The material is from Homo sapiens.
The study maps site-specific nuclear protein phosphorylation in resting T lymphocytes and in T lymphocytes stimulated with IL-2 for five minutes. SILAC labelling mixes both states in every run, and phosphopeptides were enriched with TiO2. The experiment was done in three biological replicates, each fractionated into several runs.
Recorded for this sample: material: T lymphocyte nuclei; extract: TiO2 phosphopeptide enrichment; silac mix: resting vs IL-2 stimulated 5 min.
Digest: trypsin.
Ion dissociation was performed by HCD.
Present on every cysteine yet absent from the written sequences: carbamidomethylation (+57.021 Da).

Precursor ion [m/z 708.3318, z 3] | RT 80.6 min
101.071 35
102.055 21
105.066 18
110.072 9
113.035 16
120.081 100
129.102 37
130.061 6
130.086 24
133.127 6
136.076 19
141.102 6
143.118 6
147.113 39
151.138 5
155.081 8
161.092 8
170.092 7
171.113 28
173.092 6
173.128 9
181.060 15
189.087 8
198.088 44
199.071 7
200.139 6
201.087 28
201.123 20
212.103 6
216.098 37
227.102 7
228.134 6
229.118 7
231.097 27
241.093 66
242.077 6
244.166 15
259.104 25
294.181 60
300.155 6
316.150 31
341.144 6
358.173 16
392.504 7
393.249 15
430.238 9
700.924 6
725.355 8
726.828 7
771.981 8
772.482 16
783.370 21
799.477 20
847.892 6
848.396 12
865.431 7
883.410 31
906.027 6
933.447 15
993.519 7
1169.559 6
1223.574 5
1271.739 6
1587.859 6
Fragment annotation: 101.07 is imm Q, 102.06 is imm E, 120.08 is imm F, 129.10 is y1-H2O, 130.09 is y1-NH3, 143.12 is internal VA-CO, 147.11 is y1, 171.11 is internal VA, 173.09 is internal AE-CO, 200.14 is internal QV-CO, 201.09 is internal AE, 228.13 is internal QV, 241.09 is b2-H2O, 242.08 is b2-NH3, 259.10 is b2, 294.18 is y2, 300.16 is internal VAE, 341.14 is b3-NH3, 358.17 is b3, 393.25 is y3, 726.83 is y12++, 783.37 is y13++, 847.89 is y14++, 848.40 is y7-NH3, 865.43 is y7, 883.41 is y15++, 993.52 is y8, 1223.57 is y10
Leading candidate: [+43.0058]-SQVAELNDDDKDDEIVFK
Assignment confidence: 99%
PTMs: carbamylation on the N-terminus; Bonds covered: 11 of 17; Taxon: Homo sapiens; Residues whose order the peaks leave open: S1-Q2, N7-D8, D12-I15